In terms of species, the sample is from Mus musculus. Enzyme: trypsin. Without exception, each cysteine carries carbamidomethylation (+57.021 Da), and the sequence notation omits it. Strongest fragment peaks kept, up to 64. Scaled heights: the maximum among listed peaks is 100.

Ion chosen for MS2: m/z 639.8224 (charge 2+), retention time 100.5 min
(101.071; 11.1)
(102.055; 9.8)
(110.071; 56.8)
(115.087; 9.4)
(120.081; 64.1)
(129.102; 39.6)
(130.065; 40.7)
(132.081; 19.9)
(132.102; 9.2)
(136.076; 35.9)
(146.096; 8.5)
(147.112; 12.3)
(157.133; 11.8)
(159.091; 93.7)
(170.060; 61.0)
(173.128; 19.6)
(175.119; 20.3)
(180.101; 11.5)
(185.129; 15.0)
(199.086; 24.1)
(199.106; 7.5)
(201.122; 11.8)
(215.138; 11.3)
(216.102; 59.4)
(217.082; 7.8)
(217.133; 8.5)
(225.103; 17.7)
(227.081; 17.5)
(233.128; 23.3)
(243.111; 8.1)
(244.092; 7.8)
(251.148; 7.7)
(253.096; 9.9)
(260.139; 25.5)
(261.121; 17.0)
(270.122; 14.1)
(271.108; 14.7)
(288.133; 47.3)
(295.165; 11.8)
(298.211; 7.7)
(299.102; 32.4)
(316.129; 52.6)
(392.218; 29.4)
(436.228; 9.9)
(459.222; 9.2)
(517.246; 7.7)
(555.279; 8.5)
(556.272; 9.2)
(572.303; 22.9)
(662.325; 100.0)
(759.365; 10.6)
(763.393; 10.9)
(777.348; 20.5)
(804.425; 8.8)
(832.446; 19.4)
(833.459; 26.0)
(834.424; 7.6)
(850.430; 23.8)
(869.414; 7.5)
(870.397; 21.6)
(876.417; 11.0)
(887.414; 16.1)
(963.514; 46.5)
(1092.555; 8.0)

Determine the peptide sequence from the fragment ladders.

Precursor m/z = 639.8224, charge = 2+, neutral mass = 1277.630 Da.

With water plus a proton (19.018) as the starting point, the y ladder from the C-terminus reads:
y1 132.102: +113.084 = L/I
y2 295.165: +163.063 = Y
y3 392.218: +97.053 = P
y? 763.393: +371.175 = a gap of unknown composition
y? 850.430: +87.037 = S
y? 963.514: +113.084 = L/I
y? 1092.555: +129.041 = E
Remaining mass between the last y ion and MH+: 186.08 = W

Starting from a proton (1.007), the b series reads from the N-terminus:
b2 316.129: +315.122 = a gap that could be E + W
b? 759.365: +443.236 = a gap of unknown composition

Given the precursor mass, the b ion at 759.365 and the y ion at 763.393 break bonds that are 243.11 apart: a gap that could be D + K, or G + W, or R + S
Given the precursor mass, the b ion at 759.365 and the y ion at 392.218 break bonds that are 128.06 apart: Q

These steps get as far as WELS[gap 243.11]QPYL, leaving the gaps open. Any L could be I.

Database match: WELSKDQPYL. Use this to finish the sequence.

Gap 243.11 -> KD (243.122)
Its calculated mass is 1277.629 Da, and the precursor gives 1277.630.

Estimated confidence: very strong, 99%
Peak annotations:
- imm Q, 101.071
- imm E, 102.055
- y(1), 132.102
- imm Y, 136.076
- imm W, 159.091
- a(2), 288.133
- y(2), 295.165
- b(2), 316.129
- y(3), 392.218
- int(SKDQ), 459.222
- b(6), 759.365
- y(6), 763.393
- y(7), 850.430
- b(7)-H2O, 869.414
- b(7)-NH3, 870.397
- y(8), 963.514
- y(9), 1092.555